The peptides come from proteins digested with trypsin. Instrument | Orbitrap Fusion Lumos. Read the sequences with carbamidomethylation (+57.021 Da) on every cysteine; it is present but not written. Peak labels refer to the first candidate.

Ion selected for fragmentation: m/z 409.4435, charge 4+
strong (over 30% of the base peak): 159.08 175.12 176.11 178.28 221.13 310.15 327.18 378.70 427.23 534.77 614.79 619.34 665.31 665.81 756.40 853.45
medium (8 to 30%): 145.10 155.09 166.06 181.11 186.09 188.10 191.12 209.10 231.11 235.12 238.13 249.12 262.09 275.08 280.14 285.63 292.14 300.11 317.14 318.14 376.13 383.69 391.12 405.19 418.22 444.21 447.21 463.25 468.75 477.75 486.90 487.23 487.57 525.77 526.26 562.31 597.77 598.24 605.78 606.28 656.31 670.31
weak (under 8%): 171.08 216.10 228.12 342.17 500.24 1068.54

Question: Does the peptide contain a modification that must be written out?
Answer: No modification to report.

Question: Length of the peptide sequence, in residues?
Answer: Number of residues: 14.

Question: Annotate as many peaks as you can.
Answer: 159.08 b2 | 175.12 y1 | 188.10 internal-NT-CO | 216.10 internal-NT | 221.13 internal-FT-CO | 231.11 internal-FT-H2O | 235.12 internal-PH | 249.12 internal-FT | 262.09 internal-TC | 275.08 internal-CN | 292.14 internal-PHG | 376.13 internal-TCN | 378.70 y6++ | 405.19 precursor-NH3++++ | 427.23 y7++ | 463.25 y3 | 468.75 y8-H2O++ | 477.75 y8++ | 525.77 y9-H2O++ | 526.26 y9-NH3++ | 534.77 y9++ | 562.31 y4 | 605.78 y10-H2O++ | 606.28 y10-NH3++ | 614.79 y10++ | 619.34 y5 | 656.31 y11-H2O++ | 665.31 y11++ | 665.81 y11++ 13C | 756.40 y6 | 853.45 y7 | 1068.54 y9

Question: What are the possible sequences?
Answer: {"SAFTCNTPHGVCKR": "99%"}

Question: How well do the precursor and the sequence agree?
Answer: Theoretical m/z 409.4436; mass error -0.3 ppm.